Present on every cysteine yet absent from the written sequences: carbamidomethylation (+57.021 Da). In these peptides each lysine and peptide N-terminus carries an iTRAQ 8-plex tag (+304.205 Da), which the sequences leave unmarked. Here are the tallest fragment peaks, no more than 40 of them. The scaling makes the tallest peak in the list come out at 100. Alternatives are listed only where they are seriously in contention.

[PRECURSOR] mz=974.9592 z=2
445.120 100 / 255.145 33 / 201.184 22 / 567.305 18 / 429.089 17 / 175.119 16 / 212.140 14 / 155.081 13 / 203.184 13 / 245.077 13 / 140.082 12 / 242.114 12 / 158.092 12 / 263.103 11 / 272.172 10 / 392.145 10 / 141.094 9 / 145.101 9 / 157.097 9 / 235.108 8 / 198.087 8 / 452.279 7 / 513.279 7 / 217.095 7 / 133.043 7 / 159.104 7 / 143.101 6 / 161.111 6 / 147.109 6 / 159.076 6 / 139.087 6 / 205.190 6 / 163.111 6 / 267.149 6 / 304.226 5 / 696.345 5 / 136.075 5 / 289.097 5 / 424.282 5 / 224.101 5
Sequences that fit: {"FDEFFSAGCAPGSPR": "highly likely"}
PTMs: only the fixed ones; Formula: C80[13C]7H125N22[15N]O26S; Calculated mass: 1947.9092 Da; Share of listed intensity explained: 31%; Measured neutral mass: 1947.904 Da
Ions assigned: [(175.119, "y1"), (272.172, "y2"), (513.279, "y5"), (452.279, "b1"), (567.305, "b2"), (696.345, "b3"), (158.092, "y1-NH3"), (255.145, "y2-NH3"), (424.282, "a1"), (224.101, "int(PGS-H2O)"), (242.114, "int(PGS)"), (289.097, "int(AGC)"), (392.145, "int(DEF)"), (133.043, "Imm-C(cam)")]

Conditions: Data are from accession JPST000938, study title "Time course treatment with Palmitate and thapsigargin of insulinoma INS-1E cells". The material is from Rattus rattus. Sample details: material: INS-1E insulinoma cells; strain: INS-1E. Protein cleavage by trypsin. MS2 spectra: HCD, acquired on LTQ Orbitrap Velos.